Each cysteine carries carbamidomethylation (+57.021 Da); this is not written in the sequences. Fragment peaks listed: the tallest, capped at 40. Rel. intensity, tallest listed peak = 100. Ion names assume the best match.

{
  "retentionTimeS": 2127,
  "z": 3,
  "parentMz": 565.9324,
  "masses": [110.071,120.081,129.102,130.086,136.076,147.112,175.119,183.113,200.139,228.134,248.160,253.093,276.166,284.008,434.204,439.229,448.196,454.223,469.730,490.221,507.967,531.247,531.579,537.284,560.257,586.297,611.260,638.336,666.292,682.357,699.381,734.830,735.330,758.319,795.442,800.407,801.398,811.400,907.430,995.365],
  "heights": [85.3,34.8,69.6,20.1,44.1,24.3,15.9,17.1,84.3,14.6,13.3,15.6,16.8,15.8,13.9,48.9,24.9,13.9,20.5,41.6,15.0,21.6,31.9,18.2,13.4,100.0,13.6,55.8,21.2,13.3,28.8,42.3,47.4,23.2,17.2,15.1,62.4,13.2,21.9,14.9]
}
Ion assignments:
mz,ion
147.112,y(1) +K
248.160,y(2) +T
537.284,y(5) +STT
638.336,y(6) +T
801.398,y(7) +Y
469.730,y(8)^2+ +H
666.292,y(11)^2+ +DMF
734.830,y(12)^2+ +H
490.221,y(12)^3+
228.134,b(2) +NL
611.260,b(5) +HDM
758.319,b(6) +F
448.196,b(7)^2+ +H
129.102,y(1)-H2O
130.086,y(1)-NH3
200.139,a(2)
560.257,p-NH3^3+
253.093,HD internal
110.071,imm. H
120.081,imm. F
136.076,imm. Y
735.330,y(12)^2+ isotope
Potential peptides:
1. NLHDMFHYTSTTTK	99%
Formula: C74H110N20O24S | Calculated monoisotopic mass: 1694.7723 Da | Backbone bonds with an ion: 9 of 13 | Measured neutral mass: 1694.775 Da

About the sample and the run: The sample was obtained from Homo sapiens. Fragmentation type: HCD.